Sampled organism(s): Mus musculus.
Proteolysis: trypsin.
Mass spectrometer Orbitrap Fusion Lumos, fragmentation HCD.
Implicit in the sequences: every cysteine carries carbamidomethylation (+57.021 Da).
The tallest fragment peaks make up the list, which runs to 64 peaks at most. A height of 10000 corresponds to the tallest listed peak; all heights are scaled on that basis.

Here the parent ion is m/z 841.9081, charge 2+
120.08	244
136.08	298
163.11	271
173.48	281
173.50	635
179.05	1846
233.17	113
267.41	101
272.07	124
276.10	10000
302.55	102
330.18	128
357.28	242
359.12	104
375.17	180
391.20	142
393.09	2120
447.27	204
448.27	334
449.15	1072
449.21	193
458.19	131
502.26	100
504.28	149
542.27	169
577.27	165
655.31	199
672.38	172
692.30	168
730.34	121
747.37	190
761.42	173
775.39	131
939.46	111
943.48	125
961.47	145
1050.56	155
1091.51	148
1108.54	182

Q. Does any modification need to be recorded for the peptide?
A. None.

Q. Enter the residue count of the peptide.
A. 15 residues.

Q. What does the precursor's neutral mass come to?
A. By the relation M = (m/z − 1.00728) × 2, M is 1681.802 Da.

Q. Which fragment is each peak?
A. y1 at 179.05, y2 at 276.10, y3 at 375.17, b4 at 391.20, b5 at 504.28, b7 at 747.37, b9 at 961.47, b10 at 1108.54, b7-NH3 at 730.34, b10-NH3 at 1091.51, int(NED) at 359.12, int(NEDV) at 458.19, immonium F at 120.08, immonium Y at 136.08

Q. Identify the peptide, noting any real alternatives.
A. GLYGINEDVFLSVPC
Reliability: confident, 99%
Runners-up: -

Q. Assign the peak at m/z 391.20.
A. At m/z 391.20: b4, corresponding to the first 4 residues (GLYG), charge 1+.